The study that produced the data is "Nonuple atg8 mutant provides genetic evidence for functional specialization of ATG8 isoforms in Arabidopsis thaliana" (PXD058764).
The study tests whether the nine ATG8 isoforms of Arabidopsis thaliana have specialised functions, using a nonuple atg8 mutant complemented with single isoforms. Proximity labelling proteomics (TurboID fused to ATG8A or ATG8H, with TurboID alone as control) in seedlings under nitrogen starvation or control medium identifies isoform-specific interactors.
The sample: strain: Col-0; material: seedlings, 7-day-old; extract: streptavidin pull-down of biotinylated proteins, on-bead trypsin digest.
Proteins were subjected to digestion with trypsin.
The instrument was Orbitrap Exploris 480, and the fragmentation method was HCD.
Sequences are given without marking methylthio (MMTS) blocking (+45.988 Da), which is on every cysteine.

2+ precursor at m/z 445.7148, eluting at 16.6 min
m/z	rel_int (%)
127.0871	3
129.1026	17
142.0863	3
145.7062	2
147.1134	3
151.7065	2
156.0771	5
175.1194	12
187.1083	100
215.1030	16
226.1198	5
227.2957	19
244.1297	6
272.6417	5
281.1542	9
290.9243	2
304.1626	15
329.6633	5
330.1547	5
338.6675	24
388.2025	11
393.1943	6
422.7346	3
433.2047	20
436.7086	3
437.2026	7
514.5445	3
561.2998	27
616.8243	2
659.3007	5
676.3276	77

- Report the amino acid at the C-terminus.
  Arginine [R].

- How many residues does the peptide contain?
  Peptide length = 7 residues.

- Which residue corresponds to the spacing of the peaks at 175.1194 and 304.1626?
  The residue matching the gap of 129.0432 is glutamate (E), residue mass 129.0426.

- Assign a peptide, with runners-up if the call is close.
  DVDKEER, probability 0.99

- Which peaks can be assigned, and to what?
  175.1194 = y1 | 187.1083 = a2 | 215.1030 = b2 | 244.1297 = internal DK | 272.6417 = y4-NH3 2+ | 281.1542 = y4 2+ | 304.1626 = y2 | 329.6633 = y5-H2O 2+ | 330.1547 = y5-NH3 2+ | 338.6675 = y5 2+ | 388.2025 = y6 2+ | 433.2047 = y3 | 436.7086 = prec-H2O 2+ | 437.2026 = prec-NH3 2+ | 561.2998 = y4 | 659.3007 = y5-NH3 | 676.3276 = y5

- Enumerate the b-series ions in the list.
  b2.

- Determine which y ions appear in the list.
  y1, y2, y3, y4, y5 and y6.

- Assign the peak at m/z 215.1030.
  m/z 215.1030 is identified as b2, representing the first 2 residues (DV), charge 1+.

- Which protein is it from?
  Splicing factor, CC1-like protein (At2g16940, F4ILE1), residues 94 to 100; it is shared, with other genes numbering 2.